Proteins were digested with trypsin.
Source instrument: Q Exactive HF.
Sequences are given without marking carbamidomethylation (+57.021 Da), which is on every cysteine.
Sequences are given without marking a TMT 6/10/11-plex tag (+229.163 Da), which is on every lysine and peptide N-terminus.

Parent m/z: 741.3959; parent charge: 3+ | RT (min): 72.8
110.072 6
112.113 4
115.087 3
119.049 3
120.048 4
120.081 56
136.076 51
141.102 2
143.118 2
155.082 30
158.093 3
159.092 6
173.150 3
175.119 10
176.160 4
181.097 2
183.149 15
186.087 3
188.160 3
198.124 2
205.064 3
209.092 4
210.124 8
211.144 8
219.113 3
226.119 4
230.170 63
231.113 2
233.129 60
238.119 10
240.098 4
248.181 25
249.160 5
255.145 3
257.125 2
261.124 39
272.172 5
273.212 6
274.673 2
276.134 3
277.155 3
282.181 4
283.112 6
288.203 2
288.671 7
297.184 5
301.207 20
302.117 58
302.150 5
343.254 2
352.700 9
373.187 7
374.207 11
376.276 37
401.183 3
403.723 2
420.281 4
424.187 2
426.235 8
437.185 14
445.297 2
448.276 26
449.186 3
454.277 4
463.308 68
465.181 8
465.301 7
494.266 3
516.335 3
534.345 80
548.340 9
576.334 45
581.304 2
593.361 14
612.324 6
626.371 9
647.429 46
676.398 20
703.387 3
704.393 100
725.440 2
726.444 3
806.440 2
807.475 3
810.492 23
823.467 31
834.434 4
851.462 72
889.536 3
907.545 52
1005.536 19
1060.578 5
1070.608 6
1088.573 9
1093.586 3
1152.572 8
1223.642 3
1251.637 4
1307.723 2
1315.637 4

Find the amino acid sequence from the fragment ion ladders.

Since the precursor at m/z 741.3959 has charge 3+, its neutral mass is 2221.166 Da.

y ladder, starting at 19.018 for water plus a proton, read from the C-terminus:
y1 376.276: +357.258 = K(+229.16)
y2 463.308: +87.032 = S
y3 534.345: +71.037 = A
y4 647.429: +113.084 = L/I
y5 810.492: +163.063 = Y
y6 907.545: +97.053 = P
y7 1070.608: +163.063 = Y
Final y -> MH+: 1151.57 = a stretch that the mass alone does not identify

b ladder, starting at 1.007 for a proton, read from the N-terminus:
b1 301.207: +300.200 = A with the terminal +229.16
b2 448.276: +147.069 = F
b3 576.334: +128.058 = Q
b4 704.393: +128.059 = Q
b5 851.462: +147.069 = F
b7 1005.536: +154.074 = a gap consistent with G + P
b8 1152.572: +147.036 = M(+15.99)
b9 1315.637: +163.065 = Y

These steps get as far as AFQQF[154.074]M(+15.99)YPYLASK, leaving the gaps open. Any L could be I.

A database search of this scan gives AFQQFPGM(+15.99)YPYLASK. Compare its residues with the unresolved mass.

PG weighs 154.074, for the gap of 154.074.
Calculated mass 2221.165 Da; observed 2221.166 Da.

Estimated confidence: 0.99
Annotated peaks:
120.081: immonium F
136.076: immonium Y
155.082: int(PG)
205.064: int(GM(+15.99))
230.170: intact tag
233.129: int(YP-CO)
249.160: int(YL-CO)
257.125: int(QQ)
261.124: int(YP)
273.212: a1
276.134: int(FQ)
277.155: int(YL)
301.207: b1
302.117: int(PGM(+15.99))
302.150: int(FPG)
373.187: int(QFP)
374.207: int(PYL)
376.276: y1
420.281: a2
424.187: int(YPY)
445.297: y2-H2O
448.276: b2
449.186: int(FPGM(+15.99))
454.277: y6^2+
463.308: y2
465.181: int(PGM(+15.99)Y)
516.335: y3-H2O
534.345: y3
548.340: a3
576.334: b3
647.429: y4
676.398: a4
704.393: b4
810.492: y5
823.467: a5
834.434: b5-NH3
851.462: b5
889.536: y6-H2O
907.545: y6
1005.536: b7
1070.608: y7
1088.573: b8-CH4SO
1152.572: b8
1251.637: b9-CH4SO
1307.723: y10-CH4SO
1315.637: b9